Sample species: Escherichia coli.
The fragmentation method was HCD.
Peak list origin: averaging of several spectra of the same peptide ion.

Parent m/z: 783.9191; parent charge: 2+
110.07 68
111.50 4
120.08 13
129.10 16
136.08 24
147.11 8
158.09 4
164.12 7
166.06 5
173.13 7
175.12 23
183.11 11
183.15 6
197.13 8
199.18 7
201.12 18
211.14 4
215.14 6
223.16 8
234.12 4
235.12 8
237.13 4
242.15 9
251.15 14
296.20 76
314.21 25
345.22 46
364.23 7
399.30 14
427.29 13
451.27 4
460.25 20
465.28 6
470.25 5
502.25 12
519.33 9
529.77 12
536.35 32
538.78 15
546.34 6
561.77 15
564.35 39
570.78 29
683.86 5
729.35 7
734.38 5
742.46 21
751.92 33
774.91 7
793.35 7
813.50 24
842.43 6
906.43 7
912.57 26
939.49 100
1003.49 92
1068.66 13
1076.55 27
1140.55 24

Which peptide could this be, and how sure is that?
VTLIHPIAM[Oxidation]DDGLR (99%)

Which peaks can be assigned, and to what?
110.07 -> immonium H; 158.09 -> y1-NH3; 173.13 -> a2; 175.12 -> y1; 183.11 -> b2-H2O; 183.15 -> internal-PI-CO; 197.13 -> internal-TL-H2O; 201.12 -> b2; 211.14 -> internal-PI; 215.14 -> internal-TL; 223.16 -> internal-IH-CO; 235.12 -> internal-HP; 251.15 -> internal-IH; 296.20 -> b3-H2O; 314.21 -> b3; 345.22 -> y3; 364.23 -> internal-LIH; 399.30 -> a4; 427.29 -> b4; 460.25 -> y4; 465.28 -> internal-TLIH; 470.25 -> y9-CH4SO(2+); 502.25 -> y9(2+); 536.35 -> a5; 538.78 -> y10-CH4SO(2+); 546.34 -> b5-H2O; 561.77 -> y10-H2O(2+); 564.35 -> b5; 570.78 -> y10(2+); 683.86 -> y12(2+); 729.35 -> y7-CH4SO; 734.38 -> y13(2+); 751.92 -> precursor-CH4SO(2+); 774.91 -> precursor-H2O(2+); 793.35 -> y7; 842.43 -> y8-CH4SO; 906.43 -> y8; 939.49 -> y9-CH4SO; 1003.49 -> y9; 1076.55 -> y10-CH4SO; 1140.55 -> y10

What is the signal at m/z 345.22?
m/z 345.22 is identified as y3, representing the last 3 residues (GLR), charge 1+.